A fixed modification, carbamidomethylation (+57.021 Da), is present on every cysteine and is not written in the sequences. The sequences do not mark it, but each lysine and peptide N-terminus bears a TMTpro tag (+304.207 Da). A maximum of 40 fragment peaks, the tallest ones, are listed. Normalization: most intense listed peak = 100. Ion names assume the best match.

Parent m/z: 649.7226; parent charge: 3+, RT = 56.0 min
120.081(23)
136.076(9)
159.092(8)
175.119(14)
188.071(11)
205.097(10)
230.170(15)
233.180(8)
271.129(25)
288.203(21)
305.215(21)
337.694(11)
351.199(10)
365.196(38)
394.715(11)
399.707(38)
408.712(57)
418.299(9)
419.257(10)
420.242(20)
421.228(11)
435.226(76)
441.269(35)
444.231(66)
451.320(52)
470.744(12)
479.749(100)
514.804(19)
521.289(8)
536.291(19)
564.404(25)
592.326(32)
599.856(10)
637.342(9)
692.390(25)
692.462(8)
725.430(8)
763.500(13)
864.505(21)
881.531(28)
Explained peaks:
ion	m/z
y(1)	451.32
y(2)	564.40
y(3)	692.46
y(4)	763.50
b(1)	420.24
b(2)	521.29
b(3)	592.33
b(4)++	365.20
b(5)++	408.71
b(6)++	444.23
b(7)++	479.75
b(8)++	536.29
b(5)-H2O++	399.71
b(6)-H2O++	435.23
b(7)-H2O++	470.74
intact tag	305.22
Candidate sequences:
1. DTAHSAALLAQLK	0.99
Precursor error: +0.7 ppm; Matched intensity: 62%; Backbone bonds with an ion: 12 of 12; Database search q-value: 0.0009; Precursor neutral mass: 1946.146 Da

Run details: Sample origin: Rattus norvegicus. Recorded for this sample: material: whole brain. Proteins were subjected to digestion with trypsin. Acquisition details: instrument Orbitrap Fusion, fragmentation HCD.